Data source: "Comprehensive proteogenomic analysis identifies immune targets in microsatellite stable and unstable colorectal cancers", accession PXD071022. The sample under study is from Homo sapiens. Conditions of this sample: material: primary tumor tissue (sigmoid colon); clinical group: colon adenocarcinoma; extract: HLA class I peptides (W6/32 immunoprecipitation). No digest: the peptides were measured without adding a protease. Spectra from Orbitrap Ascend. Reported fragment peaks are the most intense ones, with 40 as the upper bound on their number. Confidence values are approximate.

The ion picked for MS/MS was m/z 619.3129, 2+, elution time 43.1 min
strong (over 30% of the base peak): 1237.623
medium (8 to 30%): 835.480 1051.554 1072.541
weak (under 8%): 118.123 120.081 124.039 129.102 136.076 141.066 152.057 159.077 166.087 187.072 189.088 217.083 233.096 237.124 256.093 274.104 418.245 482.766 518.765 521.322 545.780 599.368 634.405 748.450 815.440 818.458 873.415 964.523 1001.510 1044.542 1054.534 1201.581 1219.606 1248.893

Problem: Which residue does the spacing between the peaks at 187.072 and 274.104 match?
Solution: The gap is 87.032, which matches serine (S), residue mass 87.032.

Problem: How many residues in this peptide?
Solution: 11 residues in total.

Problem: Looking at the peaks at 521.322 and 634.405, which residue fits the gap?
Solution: The peaks are 113.083 apart, matching leucine or isoleucine (L/I) with residue mass 113.084.

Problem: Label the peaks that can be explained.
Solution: Imm-F 120.081, a2 159.077, y1 166.087, b2 187.072, y2 237.124, b3-H2O 256.093, b3 274.104, y7++ 418.245, y8++ 482.766, y4 521.322, y5 634.405, y6 748.450, y7-NH3 818.458, y7 835.480, b8 873.415, y8 964.523, b9 1001.510, a10 1044.542, y9 1051.554, b10-H2O 1054.534, b10 1072.541, p 1237.623

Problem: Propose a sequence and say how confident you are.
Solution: {"GESESNLRKAF": "99%"}

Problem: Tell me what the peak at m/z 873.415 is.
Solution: m/z 873.415 is due to b8, that is, the first 8 residues (GESESNLR), charge 1+.

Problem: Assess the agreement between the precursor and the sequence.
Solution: A theoretical m/z of 619.3122 puts the error at +1.1 ppm.